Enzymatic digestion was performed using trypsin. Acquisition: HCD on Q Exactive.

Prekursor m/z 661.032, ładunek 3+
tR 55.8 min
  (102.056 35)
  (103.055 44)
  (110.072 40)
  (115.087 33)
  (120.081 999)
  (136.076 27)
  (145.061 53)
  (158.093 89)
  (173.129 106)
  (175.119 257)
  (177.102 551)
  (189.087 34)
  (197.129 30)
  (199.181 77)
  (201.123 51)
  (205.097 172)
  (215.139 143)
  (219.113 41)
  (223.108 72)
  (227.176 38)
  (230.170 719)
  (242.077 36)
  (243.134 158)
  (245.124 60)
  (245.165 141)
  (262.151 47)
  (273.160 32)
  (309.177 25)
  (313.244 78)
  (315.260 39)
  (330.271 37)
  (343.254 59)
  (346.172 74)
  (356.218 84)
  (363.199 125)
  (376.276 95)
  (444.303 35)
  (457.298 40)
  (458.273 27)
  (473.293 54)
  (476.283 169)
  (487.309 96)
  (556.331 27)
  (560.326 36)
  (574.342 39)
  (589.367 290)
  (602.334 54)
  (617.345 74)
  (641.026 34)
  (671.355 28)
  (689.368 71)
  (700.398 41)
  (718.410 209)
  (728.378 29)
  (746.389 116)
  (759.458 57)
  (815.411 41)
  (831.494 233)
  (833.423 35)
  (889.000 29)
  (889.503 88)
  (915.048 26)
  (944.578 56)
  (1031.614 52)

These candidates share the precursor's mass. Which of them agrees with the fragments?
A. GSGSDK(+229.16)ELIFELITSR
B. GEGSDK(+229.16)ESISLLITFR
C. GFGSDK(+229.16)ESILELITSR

C, that is, GFGSDK(+229.16)ESILELITSR. Ion matches (b and y): 7 for A, 1 for B and 12 for C.

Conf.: high
Assigned peaks: 120.081 -> imm F, 230.170 -> whole tag, 177.102 -> a2, 589.367 -> y5, 175.119 -> y1, 831.494 -> y7, 718.410 -> y6, 205.097 -> b2, 476.283 -> y4, 243.134 -> internal LE, 215.139 -> internal IT, 363.199 -> y3, 173.129 -> internal SI-CO, 487.309 -> internal K(+229.16)E, 158.093 -> y1-NH3, 356.218 -> internal ILE, 199.181 -> internal IL-CO, 346.172 -> y3-NH3, 617.345 -> internal GSDK(+229.16), 689.368 -> internal SDK(+229.16)E, 245.124 -> y2-NH3, 759.458 -> y11++, 944.578 -> y8, 602.334 -> internal DK(+229.16)E, 473.293 -> internal DK(+229.16), 145.061 -> internal GS, 1031.614 -> y9, 201.123 -> internal SI, 262.151 -> y2, 700.398 -> y6-H2O, 574.342 -> internal K(+229.16)ES, 227.176 -> internal IL, 560.326 -> internal SDK(+229.16), 102.056 -> imm E, 189.087 -> internal TS, 197.129 -> internal IT-H2O, 889.000 -> y14++, 556.331 -> internal K(+229.16)ES-H2O, 458.273 -> y4-H2O